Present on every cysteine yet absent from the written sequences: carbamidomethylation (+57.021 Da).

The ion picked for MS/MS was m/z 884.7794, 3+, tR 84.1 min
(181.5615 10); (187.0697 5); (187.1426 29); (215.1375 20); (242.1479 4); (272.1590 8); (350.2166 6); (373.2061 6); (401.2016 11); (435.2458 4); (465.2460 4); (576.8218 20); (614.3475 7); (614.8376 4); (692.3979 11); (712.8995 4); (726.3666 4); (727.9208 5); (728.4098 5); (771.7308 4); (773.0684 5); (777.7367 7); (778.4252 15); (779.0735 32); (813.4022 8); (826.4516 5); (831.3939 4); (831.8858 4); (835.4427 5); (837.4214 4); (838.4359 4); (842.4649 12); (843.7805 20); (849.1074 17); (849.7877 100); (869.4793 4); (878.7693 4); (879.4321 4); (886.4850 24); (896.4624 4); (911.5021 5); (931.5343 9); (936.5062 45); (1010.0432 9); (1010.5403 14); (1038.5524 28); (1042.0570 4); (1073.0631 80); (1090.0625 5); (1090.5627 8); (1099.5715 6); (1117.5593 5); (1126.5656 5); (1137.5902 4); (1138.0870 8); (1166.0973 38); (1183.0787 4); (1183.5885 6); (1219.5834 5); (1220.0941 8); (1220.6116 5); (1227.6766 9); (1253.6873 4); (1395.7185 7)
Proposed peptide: unassigned

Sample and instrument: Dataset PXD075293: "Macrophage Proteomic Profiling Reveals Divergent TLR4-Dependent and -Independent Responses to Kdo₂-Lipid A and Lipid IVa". The biological source of the sample is Mus musculus. Sample details: strain: immortalized bone-marrow-derived macrophages (iBMDM); material: cells; genotype: wild type; treatment: Pam3CSK4 priming then transfected Kdo2-lipid A (double stimulation); time: 6 h priming then 24 h transfection. Digestion was done with trypsin. Setup: LTQ Orbitrap Elite, HCD.